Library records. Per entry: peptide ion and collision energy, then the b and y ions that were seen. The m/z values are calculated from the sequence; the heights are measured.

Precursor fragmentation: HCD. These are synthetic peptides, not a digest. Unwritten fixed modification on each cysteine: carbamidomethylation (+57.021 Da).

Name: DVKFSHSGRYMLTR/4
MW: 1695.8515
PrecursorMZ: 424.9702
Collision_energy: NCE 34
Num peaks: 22
175.12 526 y1
215.10 249 b2
276.17 120 y2
343.20 11 b3
357.68 17 b6²⁺
374.19 256 y9³⁺
389.25 92 y3
403.20 129 y10³⁺
420.23 28 y6²⁺
448.74 151 y7²⁺
452.23 255 y11³⁺
490.27 79 b4
492.26 999 y8²⁺
494.93 443 y12³⁺
520.29 64 y4
560.79 294 y9²⁺
577.30 38 b5
589.29 20 b10²⁺
604.30 679 y10²⁺
677.84 575 y11²⁺
683.35 90 y5
741.89 24 y12²⁺

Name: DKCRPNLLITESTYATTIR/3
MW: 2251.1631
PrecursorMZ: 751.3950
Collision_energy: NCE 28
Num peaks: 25
175.12 377 y1
244.13 35 b2
288.20 49 y2
362.70 42 y6²⁺
389.25 66 y3
442.72 189 b7²⁺
490.30 245 y4
499.27 999 b8²⁺
555.81 652 b9²⁺
560.26 53 b4
561.34 463 y5
571.79 80 y10²⁺
606.33 335 b10²⁺
628.33 49 y11²⁺
670.85 317 b11²⁺
714.37 213 b12²⁺
724.40 599 y6
825.45 524 y7
912.48 831 y8
997.52 357 b8
1005.03 81 y17²⁺
1041.52 361 y9
1110.61 223 b9
1142.57 667 y10
1255.65 167 y11

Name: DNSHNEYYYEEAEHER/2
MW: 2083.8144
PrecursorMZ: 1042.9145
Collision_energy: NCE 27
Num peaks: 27
175.12 341 y1
304.16 164 y2
441.22 498 y3
454.17 656 b4
568.21 560 b5
570.26 222 y4
641.30 380 y5
697.25 927 b6
770.34 429 y6
816.33 132 y12²⁺
860.32 652 b7
884.86 758 y13²⁺
899.39 531 y7
928.38 446 y14²⁺
955.86 65 b15²⁺
985.40 733 y15²⁺
1023.38 336 b8
1062.45 953 y8
1186.44 112 b9
1225.51 999 y9
1315.49 100 b10
1388.58 946 y10
1444.53 122 b11
1515.57 78 b12
1517.62 496 y11
1631.66 666 y12
1644.61 75 b13

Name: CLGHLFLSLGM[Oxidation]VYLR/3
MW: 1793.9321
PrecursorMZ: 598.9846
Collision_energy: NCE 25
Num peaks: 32
175.12 82 y1
274.12 12 b2
288.20 77 y2
291.15 9 b5²⁺
349.19 88 y5²⁺
364.68 111 b6²⁺
377.70 164 y6²⁺
421.22 98 b7²⁺
434.24 196 y7²⁺
451.27 302 y3
464.74 204 b8²⁺
468.20 35 b4
477.76 99 y8²⁺
521.28 58 b9²⁺
534.30 16 y9²⁺
549.79 126 b10²⁺
550.33 294 y4
581.29 108 b5
623.31 117 b11²⁺
672.84 32 b12²⁺
697.37 230 y5
728.35 252 b6
754.39 999 y6
761.42 48 y13²⁺
841.44 246 b7
867.48 178 y7
928.47 333 b8
954.51 233 y8
1041.56 64 b9
1067.59 49 y9
1098.58 93 b10
1245.61 16 b11

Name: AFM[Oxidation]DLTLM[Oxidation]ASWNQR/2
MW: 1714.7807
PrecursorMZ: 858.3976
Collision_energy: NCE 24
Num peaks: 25
175.12 113 y1
219.11 32 b2
303.18 165 y2
366.15 120 b3
417.22 393 y3
481.18 349 b4
594.26 367 b5
603.30 375 y4
690.33 593 y5
695.31 260 b6
749.34 288 y12²⁺
761.37 696 y6
808.39 161 b7
822.88 35 y13²⁺
908.40 723 y7
955.43 229 b8
1021.49 718 y8
1026.46 208 b9
1113.50 93 b10
1122.54 999 y9
1235.62 162 y10
1350.65 233 y11
1413.62 21 b12
1497.68 22 y12
1541.68 25 b13